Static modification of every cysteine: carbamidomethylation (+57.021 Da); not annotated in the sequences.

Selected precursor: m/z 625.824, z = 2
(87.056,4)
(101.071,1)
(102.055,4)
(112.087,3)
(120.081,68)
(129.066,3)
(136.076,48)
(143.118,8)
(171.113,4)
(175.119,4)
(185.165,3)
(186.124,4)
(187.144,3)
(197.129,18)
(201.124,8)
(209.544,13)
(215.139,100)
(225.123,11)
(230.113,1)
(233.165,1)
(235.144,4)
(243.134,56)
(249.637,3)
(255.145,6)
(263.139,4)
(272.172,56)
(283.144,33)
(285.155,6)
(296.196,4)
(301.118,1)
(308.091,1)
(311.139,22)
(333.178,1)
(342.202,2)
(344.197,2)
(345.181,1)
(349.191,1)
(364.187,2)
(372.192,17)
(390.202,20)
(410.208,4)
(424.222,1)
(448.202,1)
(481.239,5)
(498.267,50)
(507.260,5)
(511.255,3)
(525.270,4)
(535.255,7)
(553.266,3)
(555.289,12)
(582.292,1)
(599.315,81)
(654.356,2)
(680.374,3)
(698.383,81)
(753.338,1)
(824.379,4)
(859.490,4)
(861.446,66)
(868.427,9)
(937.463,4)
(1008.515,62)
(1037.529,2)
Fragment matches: y1 (175.119), y2 (272.172), y4 (498.267), y5 (599.315), y6 (698.383), y7 (861.446), y8 (1008.515), b2 (243.134), b3 (390.202), b4 (553.266), y2-NH3 (255.145), y4-NH3 (481.239), y5-NH3 (582.292), y6-H2O (680.374), b2-H2O (225.123), b3-H2O (372.192), b4-H2O (535.255), a1 (102.055), a2 (215.139), a4 (525.270), internal VT (201.124), internal YV-CO (235.144), internal YV (263.139), internal FY-CO (283.144), internal FY (311.139), internal YVT (364.187), internal FYV (410.208), internal IFY (424.222), internal FYVT (511.255), immonium R-NH3 (112.087), immonium F (120.081), immonium Y (136.076)
Ranking:
1. EIFYVTPEPR: 0.99
Chemical formula: C59H87N13O17
Bond coverage: 7 of 9
Organism: Synechocystis sp.

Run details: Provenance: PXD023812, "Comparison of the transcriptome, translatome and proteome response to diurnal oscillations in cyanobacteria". Sample species: Synechocystis sp. PCC 6803 substr. GT-I. The proteins were cleaved with trypsin. Note that the data were acquired on Q Exactive HF with HCD fragmentation.